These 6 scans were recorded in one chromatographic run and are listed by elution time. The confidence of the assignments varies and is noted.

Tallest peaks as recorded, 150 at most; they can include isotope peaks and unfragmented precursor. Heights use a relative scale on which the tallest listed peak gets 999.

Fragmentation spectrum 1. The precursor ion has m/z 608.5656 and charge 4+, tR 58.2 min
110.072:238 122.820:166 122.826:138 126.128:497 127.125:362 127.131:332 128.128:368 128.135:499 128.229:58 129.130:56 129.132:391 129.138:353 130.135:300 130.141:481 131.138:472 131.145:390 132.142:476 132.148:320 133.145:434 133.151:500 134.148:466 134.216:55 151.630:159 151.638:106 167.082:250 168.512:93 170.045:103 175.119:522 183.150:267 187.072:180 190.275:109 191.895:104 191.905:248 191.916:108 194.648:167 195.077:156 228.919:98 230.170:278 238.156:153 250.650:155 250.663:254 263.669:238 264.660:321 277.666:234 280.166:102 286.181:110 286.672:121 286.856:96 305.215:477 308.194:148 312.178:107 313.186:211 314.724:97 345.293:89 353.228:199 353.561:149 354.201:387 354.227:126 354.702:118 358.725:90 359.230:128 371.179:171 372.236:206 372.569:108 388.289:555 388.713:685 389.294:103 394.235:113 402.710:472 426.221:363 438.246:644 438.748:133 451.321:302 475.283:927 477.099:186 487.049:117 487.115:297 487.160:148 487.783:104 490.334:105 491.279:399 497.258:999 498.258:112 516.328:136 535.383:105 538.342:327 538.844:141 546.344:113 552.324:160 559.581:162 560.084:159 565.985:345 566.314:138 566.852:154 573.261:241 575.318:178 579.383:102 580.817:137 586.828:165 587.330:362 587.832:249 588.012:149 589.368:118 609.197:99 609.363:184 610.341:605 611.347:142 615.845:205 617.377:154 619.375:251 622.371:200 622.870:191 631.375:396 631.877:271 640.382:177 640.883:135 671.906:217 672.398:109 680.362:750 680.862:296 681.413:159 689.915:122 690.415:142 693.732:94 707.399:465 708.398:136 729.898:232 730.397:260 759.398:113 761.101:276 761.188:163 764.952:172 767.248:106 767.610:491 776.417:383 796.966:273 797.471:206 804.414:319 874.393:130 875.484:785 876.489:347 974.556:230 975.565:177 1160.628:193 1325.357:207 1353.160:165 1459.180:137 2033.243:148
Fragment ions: y1 at 175.119, y2 at 312.178, y3 at 426.221, y4 at 497.258, y5 at 610.341, y6 at 707.399, y6^2+ at 354.201, y7 at 874.393, b2 at 573.261, b5^2+ at 587.330, b6^2+ at 615.845, b7^2+ at 680.362, b8^2+ at 729.898, y7-H3PO4 at 776.417, y7-H3PO4^2+ at 388.713, y8-H3PO4 at 875.484, y8-H3PO4^2+ at 438.246, y9-H3PO4 at 974.556, y9-H3PO4^2+ at 487.783, y11-H3PO4 at 1160.628, y11-H3PO4^2+ at 580.817, y12-H3PO4^2+ at 796.966, b2-H3PO4 at 475.283, b5-H3PO4^2+ at 538.342, b6-H3PO4^2+ at 566.852, b7-H3PO4^2+ at 631.375, internal GE at 187.072, internal K[TMTpro]G at 490.334, internal K[TMTpro]GE at 619.375, internal AK[TMTpro]GE at 690.415, imm. H at 110.072, whole tag at 305.215, reporter at 126.128, reporter at 127.125, reporter at 127.131, reporter at 128.128, reporter at 128.135, reporter at 129.130, reporter at 129.132, reporter at 129.138, reporter at 130.135, reporter at 130.141, reporter at 131.138, reporter at 131.145, reporter at 132.142, reporter at 132.148, reporter at 133.145, reporter at 133.151, reporter at 134.148, y6^2+ isotope at 354.702, y8-H3PO4^2+ isotope at 438.748, y4 isotope at 498.258, b5-H3PO4^2+ isotope at 538.844, b5^2+ isotope at 587.832, y5 isotope at 611.347, b7-H3PO4^2+ isotope at 631.877, b7^2+ isotope at 680.862, y6 isotope at 708.398, b8^2+ isotope at 730.397, y12-H3PO4^2+ isotope at 797.471, y8-H3PO4 isotope at 876.489, y9-H3PO4 isotope at 975.565
Leading candidate: [TMTpro]-TS[Phospho]PAK[TMTpro]GEVVS[Phospho]PLANHR
Reliability: likely, 65%
Lower-ranked matches: [TMTpro]-T[Phospho]SPAK[TMTpro]GEVVS[Phospho]PLANHR (unlikely, 35%)

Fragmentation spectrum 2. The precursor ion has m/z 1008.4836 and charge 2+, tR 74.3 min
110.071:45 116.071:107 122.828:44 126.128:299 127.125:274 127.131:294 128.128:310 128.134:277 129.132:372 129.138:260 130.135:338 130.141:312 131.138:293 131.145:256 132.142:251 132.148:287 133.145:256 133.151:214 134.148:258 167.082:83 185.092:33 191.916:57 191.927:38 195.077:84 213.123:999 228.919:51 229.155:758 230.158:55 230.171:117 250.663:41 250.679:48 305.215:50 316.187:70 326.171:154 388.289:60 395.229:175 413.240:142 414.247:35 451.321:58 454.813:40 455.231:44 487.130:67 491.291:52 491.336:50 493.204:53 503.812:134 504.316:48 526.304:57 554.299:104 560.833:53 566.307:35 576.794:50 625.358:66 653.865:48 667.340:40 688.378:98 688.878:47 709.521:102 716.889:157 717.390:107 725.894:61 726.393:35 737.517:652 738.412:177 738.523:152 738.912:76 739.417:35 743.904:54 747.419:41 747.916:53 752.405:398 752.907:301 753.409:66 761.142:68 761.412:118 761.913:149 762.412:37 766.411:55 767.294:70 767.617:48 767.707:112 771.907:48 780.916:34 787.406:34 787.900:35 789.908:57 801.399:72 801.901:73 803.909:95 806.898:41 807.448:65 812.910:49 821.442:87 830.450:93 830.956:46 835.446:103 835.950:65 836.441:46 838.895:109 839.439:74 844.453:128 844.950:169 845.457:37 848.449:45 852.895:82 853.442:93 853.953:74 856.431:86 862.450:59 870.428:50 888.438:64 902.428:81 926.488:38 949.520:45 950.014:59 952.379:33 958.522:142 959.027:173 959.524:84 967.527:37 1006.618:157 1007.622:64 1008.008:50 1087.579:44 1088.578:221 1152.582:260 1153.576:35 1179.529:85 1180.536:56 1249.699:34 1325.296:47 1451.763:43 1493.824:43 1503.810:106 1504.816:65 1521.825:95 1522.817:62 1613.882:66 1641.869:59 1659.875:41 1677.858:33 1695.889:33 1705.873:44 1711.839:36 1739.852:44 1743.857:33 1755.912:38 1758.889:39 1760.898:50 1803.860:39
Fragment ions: y1 at 116.071, y2 at 213.123, y7 at 766.411, b3 at 667.340, b11^2+ at 852.895, b12 at 1803.860, b12^2+ at 902.428, b7-H3PO4 at 1152.582, b7-H3PO4^2+ at 576.794, b11-H3PO4^2+ at 803.909, b12-H3PO4 at 1705.873, b12-CH4SO at 1739.852, b12-H3PO4^2+ at 853.442, internal PPPY at 455.231, internal PPPYV at 554.299, whole tag at 305.215, reporter at 126.128, reporter at 127.125, reporter at 127.131, reporter at 128.128, reporter at 128.134, reporter at 129.132, reporter at 129.138, reporter at 130.135, reporter at 130.141, reporter at 131.138, reporter at 131.145, reporter at 132.142, reporter at 132.148, reporter at 133.145, reporter at 133.151, reporter at 134.148, b7-H3PO4 isotope at 1153.576
Leading candidate: [TMTpro]-NM[Oxidation]TPYRS[Phospho]PPPYVPP
Reliability: probable, 90%

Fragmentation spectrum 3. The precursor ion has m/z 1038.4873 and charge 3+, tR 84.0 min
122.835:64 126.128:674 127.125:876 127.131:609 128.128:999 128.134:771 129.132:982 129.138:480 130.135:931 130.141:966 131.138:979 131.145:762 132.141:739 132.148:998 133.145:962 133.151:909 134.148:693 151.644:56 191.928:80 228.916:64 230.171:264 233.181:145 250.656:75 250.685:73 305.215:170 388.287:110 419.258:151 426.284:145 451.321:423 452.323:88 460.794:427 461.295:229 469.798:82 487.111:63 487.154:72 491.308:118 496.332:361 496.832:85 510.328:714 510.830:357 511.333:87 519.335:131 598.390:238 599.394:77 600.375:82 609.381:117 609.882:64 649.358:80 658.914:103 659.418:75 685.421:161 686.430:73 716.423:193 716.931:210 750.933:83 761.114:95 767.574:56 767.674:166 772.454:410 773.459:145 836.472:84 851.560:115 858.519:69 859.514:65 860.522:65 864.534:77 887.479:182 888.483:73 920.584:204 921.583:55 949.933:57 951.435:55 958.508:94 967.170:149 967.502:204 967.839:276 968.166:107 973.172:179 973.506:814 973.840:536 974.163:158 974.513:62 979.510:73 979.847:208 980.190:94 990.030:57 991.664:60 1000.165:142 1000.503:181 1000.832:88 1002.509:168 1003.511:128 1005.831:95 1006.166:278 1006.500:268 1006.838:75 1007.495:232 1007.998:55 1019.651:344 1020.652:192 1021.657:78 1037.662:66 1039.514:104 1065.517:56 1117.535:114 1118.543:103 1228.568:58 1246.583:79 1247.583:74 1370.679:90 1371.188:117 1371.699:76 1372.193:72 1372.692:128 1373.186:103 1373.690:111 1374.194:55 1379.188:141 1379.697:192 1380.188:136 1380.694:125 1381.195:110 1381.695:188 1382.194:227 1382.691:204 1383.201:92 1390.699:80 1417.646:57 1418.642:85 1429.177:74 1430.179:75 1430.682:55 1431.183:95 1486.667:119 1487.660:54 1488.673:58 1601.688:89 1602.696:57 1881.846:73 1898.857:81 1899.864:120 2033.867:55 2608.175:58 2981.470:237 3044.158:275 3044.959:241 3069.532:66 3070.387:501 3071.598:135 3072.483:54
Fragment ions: y1 at 451.321, y2 at 598.390, y3 at 685.421, y4 at 772.454, y5 at 887.479, y6 at 1002.509, y7 at 1117.535, y8 at 1246.583, y10 at 1417.646, b1 at 419.258, b2 at 851.560, b2^2+ at 426.284, y8-H2O at 1228.568, y11-H3PO4 at 1486.667, y12-H3PO4 at 1601.688, y15-H3PO4 at 1898.857, y15-H3PO4^2+ at 949.933, b3-H3PO4 at 920.584, b3-H3PO4^2+ at 460.794, b4-H3PO4 at 1019.651, b4-H3PO4^2+ at 510.328, b6-H3PO4^2+ at 609.381, b6-H2O^2+ at 649.358, b7-H3PO4^2+ at 658.914, b8-H3PO4^2+ at 716.423, parent-H3PO4^3+ at 1005.831, whole tag at 305.215, reporter at 126.128, reporter at 127.125, reporter at 127.131, reporter at 128.128, reporter at 128.134, reporter at 129.132, reporter at 129.138, reporter at 130.135, reporter at 130.141, reporter at 131.138, reporter at 131.145, reporter at 132.141, reporter at 132.148, reporter at 133.145, reporter at 133.151, reporter at 134.148, y1 isotope at 452.323, b3-H3PO4^2+ isotope at 461.295, b4-H3PO4^2+ isotope at 510.830, b4-H3PO4^2+ 2nd isotope at 511.333, y2 isotope at 599.394, b6-H3PO4^2+ isotope at 609.882, b7-H3PO4^2+ isotope at 659.418, y3 isotope at 686.430, b8-H3PO4^2+ isotope at 716.931, y4 isotope at 773.459, y5 isotope at 888.483, b3-H3PO4 isotope at 921.583, y6 isotope at 1003.511, parent-H3PO4^3+ isotope at 1006.166, parent-H3PO4^3+ 2nd isotope at 1006.500, parent-H3PO4^3+ 3rd isotope at 1006.838, b4-H3PO4 isotope at 1020.652, b4-H3PO4 2nd isotope at 1021.657, y7 isotope at 1118.543, y8 isotope at 1247.583, y10 isotope at 1418.642, y11-H3PO4 isotope at 1487.660, y11-H3PO4 2nd isotope at 1488.673, y12-H3PO4 isotope at 1602.696, y15-H3PO4 isotope at 1899.864
Leading candidate: [TMTpro]-NK[TMTpro]S[Phospho]VPTVDS[Phospho]GNEDDDSSFK[TMTpro]
Reliability: confident, 99%

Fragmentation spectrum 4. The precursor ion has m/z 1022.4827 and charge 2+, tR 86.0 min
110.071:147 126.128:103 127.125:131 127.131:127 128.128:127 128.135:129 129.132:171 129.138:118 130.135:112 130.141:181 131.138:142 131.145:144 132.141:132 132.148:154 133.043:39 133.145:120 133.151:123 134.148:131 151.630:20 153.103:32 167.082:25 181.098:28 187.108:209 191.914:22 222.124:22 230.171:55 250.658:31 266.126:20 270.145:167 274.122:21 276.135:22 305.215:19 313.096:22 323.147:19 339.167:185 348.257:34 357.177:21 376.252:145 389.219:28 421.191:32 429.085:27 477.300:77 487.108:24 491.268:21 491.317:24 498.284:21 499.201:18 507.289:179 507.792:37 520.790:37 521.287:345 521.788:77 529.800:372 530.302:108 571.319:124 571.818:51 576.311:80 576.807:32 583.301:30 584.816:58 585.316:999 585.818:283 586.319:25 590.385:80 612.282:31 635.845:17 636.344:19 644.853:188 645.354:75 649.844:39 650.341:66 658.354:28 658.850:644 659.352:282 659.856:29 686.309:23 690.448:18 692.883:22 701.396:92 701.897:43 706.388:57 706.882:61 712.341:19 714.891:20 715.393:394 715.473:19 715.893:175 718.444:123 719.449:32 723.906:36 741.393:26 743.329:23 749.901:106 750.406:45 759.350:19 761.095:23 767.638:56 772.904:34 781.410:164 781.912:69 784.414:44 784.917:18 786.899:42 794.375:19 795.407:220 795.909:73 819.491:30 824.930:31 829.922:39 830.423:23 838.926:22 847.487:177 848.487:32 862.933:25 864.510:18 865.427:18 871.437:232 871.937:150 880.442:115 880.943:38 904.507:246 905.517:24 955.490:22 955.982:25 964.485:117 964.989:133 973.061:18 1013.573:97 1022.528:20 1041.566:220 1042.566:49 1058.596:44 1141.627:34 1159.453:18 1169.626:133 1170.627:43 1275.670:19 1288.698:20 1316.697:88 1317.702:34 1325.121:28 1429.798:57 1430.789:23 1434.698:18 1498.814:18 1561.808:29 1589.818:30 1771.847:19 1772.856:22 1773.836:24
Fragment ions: y2 at 187.108, b1 at 376.252, b2 at 477.300, b3 at 590.385, b4 at 718.444, b5 at 847.487, b6 at 904.507, b7 at 1041.566, b7^2+ at 521.287, b8 at 1169.626, b8^2+ at 585.316, b9 at 1316.697, b9^2+ at 658.850, b10^2+ at 715.393, b11 at 1589.818, b11^2+ at 795.407, b12^2+ at 838.926, y3-H3PO4 at 270.145, y4-H3PO4 at 357.177, b8-H2O^2+ at 576.311, b9-H2O^2+ at 649.844, b9-NH3^2+ at 650.341, b10-H2O^2+ at 706.388, b10-NH3^2+ at 706.882, b11-NH3^2+ at 786.899, b12-H2O^2+ at 829.922, b13-H3PO4^2+ at 880.442, a1 at 348.257, a4 at 690.448, a5 at 819.491, a7 at 1013.573, a8 at 1141.627, a9 at 1288.698, a11 at 1561.808, internal HQ at 266.126, internal LC[Carbamidomethyl] at 274.122, internal QF at 276.135, internal GHQ at 323.147, internal QFL at 389.219, internal FLC[Carbamidomethyl] at 421.191, internal C[Carbamidomethyl]ST[Phospho] at 429.085, imm. H at 110.071, imm. C(cam) at 133.043, whole tag at 305.215, reporter at 126.128, reporter at 127.125, reporter at 127.131, reporter at 128.128, reporter at 128.135, reporter at 129.132, reporter at 129.138, reporter at 130.135, reporter at 130.141, reporter at 131.138, reporter at 131.145, reporter at 132.141, reporter at 132.148, reporter at 133.145, reporter at 133.151, reporter at 134.148, b7^2+ isotope at 521.788, b8^2+ isotope at 585.818, b8^2+ 2nd isotope at 586.319, b9^2+ isotope at 659.352, b9^2+ 2nd isotope at 659.856, b10^2+ isotope at 715.893, b4 isotope at 719.449, b11^2+ isotope at 795.909, b12-H2O^2+ isotope at 830.423, b5 isotope at 848.487, b13-H3PO4^2+ isotope at 880.943, b6 isotope at 905.517, b7 isotope at 1042.566, b8 isotope at 1170.627, b9 isotope at 1317.702
Leading candidate: [TMTpro]-ATLQEGHQFLC[Carbamidomethyl]ST[Phospho]PA
Reliability: likely, 75%
Lower-ranked matches: [TMTpro]-ATLQEGHQFLC[Carbamidomethyl]S[Phospho]TPA (unlikely, 20%)

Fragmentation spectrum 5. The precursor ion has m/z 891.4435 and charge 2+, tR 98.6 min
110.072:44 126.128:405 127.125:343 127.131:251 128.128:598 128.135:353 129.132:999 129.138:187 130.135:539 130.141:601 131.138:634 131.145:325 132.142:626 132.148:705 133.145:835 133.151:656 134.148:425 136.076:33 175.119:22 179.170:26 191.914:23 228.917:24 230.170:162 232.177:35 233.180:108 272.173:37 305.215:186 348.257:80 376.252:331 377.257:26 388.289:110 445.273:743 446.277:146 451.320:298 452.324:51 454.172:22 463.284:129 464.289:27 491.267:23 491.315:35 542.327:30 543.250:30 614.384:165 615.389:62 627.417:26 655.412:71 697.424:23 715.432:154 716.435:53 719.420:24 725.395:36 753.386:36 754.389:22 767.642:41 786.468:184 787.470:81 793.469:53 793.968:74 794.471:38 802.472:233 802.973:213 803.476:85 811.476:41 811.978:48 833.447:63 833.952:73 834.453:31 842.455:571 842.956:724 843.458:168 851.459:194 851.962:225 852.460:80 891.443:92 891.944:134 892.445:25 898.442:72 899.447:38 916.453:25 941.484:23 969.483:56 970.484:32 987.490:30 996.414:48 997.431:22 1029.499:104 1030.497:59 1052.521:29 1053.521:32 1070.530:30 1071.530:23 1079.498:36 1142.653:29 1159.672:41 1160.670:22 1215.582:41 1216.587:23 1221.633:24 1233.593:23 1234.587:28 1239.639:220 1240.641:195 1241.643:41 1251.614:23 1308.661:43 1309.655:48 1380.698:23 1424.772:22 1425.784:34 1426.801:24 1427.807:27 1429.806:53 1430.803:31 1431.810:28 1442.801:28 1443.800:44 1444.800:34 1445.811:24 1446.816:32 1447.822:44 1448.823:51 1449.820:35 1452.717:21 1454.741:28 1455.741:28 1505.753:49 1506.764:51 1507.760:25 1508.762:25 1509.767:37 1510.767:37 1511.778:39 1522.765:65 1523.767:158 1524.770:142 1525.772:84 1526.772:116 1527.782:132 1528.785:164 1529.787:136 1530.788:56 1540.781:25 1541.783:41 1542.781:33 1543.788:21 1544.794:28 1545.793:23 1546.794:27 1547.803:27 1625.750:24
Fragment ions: y1 at 451.320, y2 at 614.384, y3 at 715.432, y4 at 786.468, y5 at 1029.499, y7 at 1239.639, b1 at 376.252, b2 at 543.250, b4 at 753.386, b5 at 996.414, y3-H2O at 697.424, y7-H2O at 1221.633, y8-H3PO4 at 1308.661, b2-H3PO4 at 445.273, b3-H3PO4 at 542.327, b4-H3PO4 at 655.412, b5-H3PO4 at 898.442, b6-H3PO4 at 969.483, b7-H3PO4 at 1070.530, b8-H3PO4 at 1233.593, a1 at 348.257, a4 at 725.395, parent-H3PO4^2+ at 842.455, parent^2+ at 891.443, internal PLY[Phospho] at 454.172, imm. Y at 136.076, whole tag at 305.215, reporter at 126.128, reporter at 127.125, reporter at 127.131, reporter at 128.128, reporter at 128.135, reporter at 129.132, reporter at 129.138, reporter at 130.135, reporter at 130.141, reporter at 131.138, reporter at 131.145, reporter at 132.142, reporter at 132.148, reporter at 133.145, reporter at 133.151, reporter at 134.148, b1 isotope at 377.257, b2-H3PO4 isotope at 446.277, y1 isotope at 452.324, y2 isotope at 615.389, y3 isotope at 716.435, b4 isotope at 754.389, y4 isotope at 787.470, parent-H3PO4^2+ isotope at 842.956, parent-H3PO4^2+ 2nd isotope at 843.458, parent^2+ isotope at 891.944, parent^2+ 2nd isotope at 892.445, b5-H3PO4 isotope at 899.447, b6-H3PO4 isotope at 970.484, y5 isotope at 1030.497, b7-H3PO4 isotope at 1071.530, b8-H3PO4 isotope at 1234.587, y7 isotope at 1240.641, y7 2nd isotope at 1241.643, y8-H3PO4 isotope at 1309.655
Leading candidate: [TMTpro]-AS[Phospho]PLY[Phospho]ATYK[TMTpro]
Reliability: confident, 99%

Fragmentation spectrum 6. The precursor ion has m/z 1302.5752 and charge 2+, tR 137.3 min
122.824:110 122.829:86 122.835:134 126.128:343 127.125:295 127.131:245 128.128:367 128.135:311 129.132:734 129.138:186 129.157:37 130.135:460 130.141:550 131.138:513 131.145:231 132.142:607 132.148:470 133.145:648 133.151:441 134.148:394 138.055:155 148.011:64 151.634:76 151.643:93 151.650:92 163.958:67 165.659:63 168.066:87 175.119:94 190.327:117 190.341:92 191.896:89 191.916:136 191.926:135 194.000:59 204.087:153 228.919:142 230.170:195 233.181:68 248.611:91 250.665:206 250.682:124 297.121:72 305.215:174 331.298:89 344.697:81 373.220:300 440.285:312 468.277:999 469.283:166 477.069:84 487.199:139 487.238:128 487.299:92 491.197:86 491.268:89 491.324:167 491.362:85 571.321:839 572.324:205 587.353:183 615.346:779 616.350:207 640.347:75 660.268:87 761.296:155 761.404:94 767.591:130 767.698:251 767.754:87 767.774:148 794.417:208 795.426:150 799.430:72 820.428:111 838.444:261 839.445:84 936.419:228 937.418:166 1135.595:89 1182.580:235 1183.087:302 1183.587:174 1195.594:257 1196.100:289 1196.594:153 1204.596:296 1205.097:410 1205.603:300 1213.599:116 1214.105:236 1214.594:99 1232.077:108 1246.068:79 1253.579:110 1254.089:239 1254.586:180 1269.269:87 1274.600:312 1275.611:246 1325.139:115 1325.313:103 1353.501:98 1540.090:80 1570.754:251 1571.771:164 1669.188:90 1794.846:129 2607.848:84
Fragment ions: y1 at 175.119, y3 at 373.220, y5 at 571.321, y8 at 936.419, b1 at 468.277, b2 at 615.346, b4 at 799.430, b8 at 1274.600, y6-H3PO4 at 640.347, y8-H3PO4 at 838.444, b11-H3PO4 at 1570.754, a1 at 440.285, a2 at 587.353, parent-H3PO4^2+ at 1253.579, internal PSSC[Carbamidomethyl]LD at 660.268, whole tag at 305.215, reporter at 126.128, reporter at 127.125, reporter at 127.131, reporter at 128.128, reporter at 128.135, reporter at 129.132, reporter at 129.138, reporter at 130.135, reporter at 130.141, reporter at 131.138, reporter at 131.145, reporter at 132.142, reporter at 132.148, reporter at 133.145, reporter at 133.151, reporter at 134.148, b1 isotope at 469.283, y5 isotope at 572.324, b2 isotope at 616.350, y8-H3PO4 isotope at 839.445, y8 isotope at 937.418, parent-H3PO4^2+ isotope at 1254.089, parent-H3PO4^2+ 2nd isotope at 1254.586, b8 isotope at 1275.611
Leading candidate: [TMTpro]-YFPSSC[Carbamidomethyl]LDLNS[Phospho]PTS[Phospho]PTPTR
Reliability: confident, 98%

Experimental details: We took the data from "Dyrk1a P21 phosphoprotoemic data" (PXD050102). Sample from Mus musculus. Recorded for this sample: material: whole brain; time: postnatal day 21; extract: phosphopeptide immunoaffinity enrichment. The peptides result from digestion with trypsin. MS/MS on Orbitrap Fusion, fragmentation by HCD.